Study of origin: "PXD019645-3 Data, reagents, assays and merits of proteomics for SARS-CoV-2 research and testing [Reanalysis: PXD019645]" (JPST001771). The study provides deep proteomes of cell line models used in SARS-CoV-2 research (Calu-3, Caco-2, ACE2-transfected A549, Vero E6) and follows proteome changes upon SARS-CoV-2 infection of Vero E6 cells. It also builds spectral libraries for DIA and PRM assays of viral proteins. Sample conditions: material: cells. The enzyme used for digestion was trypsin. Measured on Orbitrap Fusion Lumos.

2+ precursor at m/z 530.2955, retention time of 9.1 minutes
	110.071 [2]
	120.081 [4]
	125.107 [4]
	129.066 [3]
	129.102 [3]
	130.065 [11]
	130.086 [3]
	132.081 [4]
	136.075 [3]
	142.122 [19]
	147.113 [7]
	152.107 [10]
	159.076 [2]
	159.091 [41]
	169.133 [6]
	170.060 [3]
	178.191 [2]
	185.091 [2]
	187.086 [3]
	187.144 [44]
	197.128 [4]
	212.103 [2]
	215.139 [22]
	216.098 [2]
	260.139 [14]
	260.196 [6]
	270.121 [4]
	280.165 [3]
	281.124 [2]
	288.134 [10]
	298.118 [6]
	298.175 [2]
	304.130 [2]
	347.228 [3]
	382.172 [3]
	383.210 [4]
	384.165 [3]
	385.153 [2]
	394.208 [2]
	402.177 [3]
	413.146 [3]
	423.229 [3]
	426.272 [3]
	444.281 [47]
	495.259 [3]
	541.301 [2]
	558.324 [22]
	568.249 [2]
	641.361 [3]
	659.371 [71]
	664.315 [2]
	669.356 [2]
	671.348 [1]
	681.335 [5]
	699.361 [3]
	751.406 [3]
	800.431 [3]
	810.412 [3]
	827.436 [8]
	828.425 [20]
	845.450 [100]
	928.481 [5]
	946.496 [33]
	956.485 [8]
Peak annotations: y1-H2O at 129.102, y1-NH3 at 130.086, y1 at 147.113, imm(W) at 159.091, PS internal at 185.091, a2 at 187.144, b2-H2O at 197.128, NP internal at 212.103, b2 at 215.139, TN internal at 216.098, TW-CO internal at 260.139, y2 at 260.196, TW-H2O internal at 270.121, PSI-H2O internal at 280.165, TW internal at 288.134, PSI internal at 298.175, y3 at 347.228, b3-H2O at 383.210, WTN-H2O internal at 384.165, WTN internal at 402.177, y7(2+) at 423.229, y4-H2O at 426.272, y4 at 444.281, y5-NH3 at 541.301, y5 at 558.324, y6-H2O at 641.361, y6 at 659.371, y7-H2O at 827.436, y7-NH3 at 828.425, y7 at 845.450, y8-H2O at 928.481, y8 at 946.496
Potential peptides:
  LTWTNPSIK | very high, 99%
Mass error: +0.4 ppm | Explained intensity: 79% | Cleavages seen: 8 of 8 | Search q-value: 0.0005 | Observed mass: 1058.576 Da | Order not shown by the fragments: none